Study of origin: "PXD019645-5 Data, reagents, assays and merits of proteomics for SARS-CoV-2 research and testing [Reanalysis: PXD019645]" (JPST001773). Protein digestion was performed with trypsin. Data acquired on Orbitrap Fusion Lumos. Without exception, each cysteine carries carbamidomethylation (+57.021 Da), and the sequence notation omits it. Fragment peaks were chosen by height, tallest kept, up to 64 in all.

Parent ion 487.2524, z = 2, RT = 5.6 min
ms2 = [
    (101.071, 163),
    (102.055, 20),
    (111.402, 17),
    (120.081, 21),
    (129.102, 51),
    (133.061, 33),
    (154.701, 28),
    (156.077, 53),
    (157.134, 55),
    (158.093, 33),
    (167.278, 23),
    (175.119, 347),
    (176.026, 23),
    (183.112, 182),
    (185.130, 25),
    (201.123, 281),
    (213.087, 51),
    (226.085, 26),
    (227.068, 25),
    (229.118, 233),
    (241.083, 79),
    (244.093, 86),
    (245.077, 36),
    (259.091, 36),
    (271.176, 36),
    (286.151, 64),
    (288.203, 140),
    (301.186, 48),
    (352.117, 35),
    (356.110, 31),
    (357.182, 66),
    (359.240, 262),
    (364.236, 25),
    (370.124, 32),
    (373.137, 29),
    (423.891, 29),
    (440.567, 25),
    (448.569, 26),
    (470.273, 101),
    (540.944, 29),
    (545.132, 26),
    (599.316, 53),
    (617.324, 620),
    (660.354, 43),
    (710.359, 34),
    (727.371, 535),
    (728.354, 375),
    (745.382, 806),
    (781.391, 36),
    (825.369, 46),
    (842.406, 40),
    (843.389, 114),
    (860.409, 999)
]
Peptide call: LDQEEALR
Certainty: 99%
Also possible: nothing close
Mods: none
Chemical formula: C40H68N12O16
Calculated mass: 972.4876 Da
Error: +2.7 ppm
Share of listed intensity explained: 82%
Neutral mass: 972.490 Da
Residues whose order the peaks leave open: none
Fragment assignments:
Imm-Q	101.071
Imm-E	102.055
int(AL-CO)	157.134
y1-NH3	158.093
y1	175.119
int(AL)	185.130
a2	201.123
b2	229.118
int(EE-H2O)	241.083
int(DQ)	244.093
int(EE)	259.091
y2-NH3	271.176
y2	288.203
y3	359.240
int(DQE)	373.137
y4-H2O	470.273
y5-H2O	599.316
y5	617.324
y6-H2O	727.371
y6-NH3	728.354
y6	745.382
y7-H2O	842.406
y7-NH3	843.389
y7	860.409